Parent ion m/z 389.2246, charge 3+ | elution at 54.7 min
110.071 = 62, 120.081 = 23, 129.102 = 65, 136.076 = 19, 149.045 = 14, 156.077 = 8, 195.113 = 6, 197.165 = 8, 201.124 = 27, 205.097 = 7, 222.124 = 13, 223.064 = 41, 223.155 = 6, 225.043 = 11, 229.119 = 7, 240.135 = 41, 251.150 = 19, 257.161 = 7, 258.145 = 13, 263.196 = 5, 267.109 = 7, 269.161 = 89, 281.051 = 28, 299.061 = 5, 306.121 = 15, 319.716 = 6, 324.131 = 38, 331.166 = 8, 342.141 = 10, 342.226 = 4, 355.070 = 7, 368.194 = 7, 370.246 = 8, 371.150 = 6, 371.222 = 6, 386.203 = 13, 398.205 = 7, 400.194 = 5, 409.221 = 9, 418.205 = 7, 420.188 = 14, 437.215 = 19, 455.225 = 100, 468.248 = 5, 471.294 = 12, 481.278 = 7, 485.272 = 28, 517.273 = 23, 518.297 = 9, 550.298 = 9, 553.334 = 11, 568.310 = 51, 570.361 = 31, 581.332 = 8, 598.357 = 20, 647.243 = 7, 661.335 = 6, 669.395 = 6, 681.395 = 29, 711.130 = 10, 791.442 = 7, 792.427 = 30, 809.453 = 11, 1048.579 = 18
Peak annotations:
y2: 269.161
y3: 398.205
y4: 455.225
y5: 568.310
y6: 681.395
y7: 809.453
b2: 229.119
b4: 485.272
b5: 598.357
y2-18: 251.150
y4-18: 437.215
y5-18: 550.298
y7-18: 791.442
y7-17: 792.427
y9-18: 1048.579
b4-17: 468.248
b5-17: 581.332
a2: 201.124
a5: 570.361
int. EK-18: 240.135
int. KQ: 257.161
int. EK: 258.145
int. EH: 267.109
int. GEH-18: 306.121
int. GEH: 324.131
int. EKQ-18: 368.194
int. KQL: 370.246
int. EKQ: 386.203
Imm-H: 110.071
Best match: VEKQLLGEHL [99%]
Modified residues: none
Formula: C52H88N14O16
Calculated monoisotopic mass: 1164.6503 Da
Error: +1.5 ppm
Intensity explained: 63%
Backbone bonds with an ion: 7 of 9
Precursor neutral mass: 1164.652 Da

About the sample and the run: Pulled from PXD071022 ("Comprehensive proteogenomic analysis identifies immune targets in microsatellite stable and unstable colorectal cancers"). Organism: Homo sapiens. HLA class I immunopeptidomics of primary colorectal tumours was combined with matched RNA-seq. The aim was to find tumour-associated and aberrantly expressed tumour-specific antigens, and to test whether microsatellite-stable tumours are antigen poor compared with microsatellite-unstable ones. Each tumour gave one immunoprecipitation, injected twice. The sample: material: primary tumor tissue (large intestine); clinical group: colorectal adenocarcinoma; extract: HLA class I peptides (W6/32 immunoprecipitation). Digestion protocol: none (no protease). Tandem mass spectra were obtained on Orbitrap Ascend.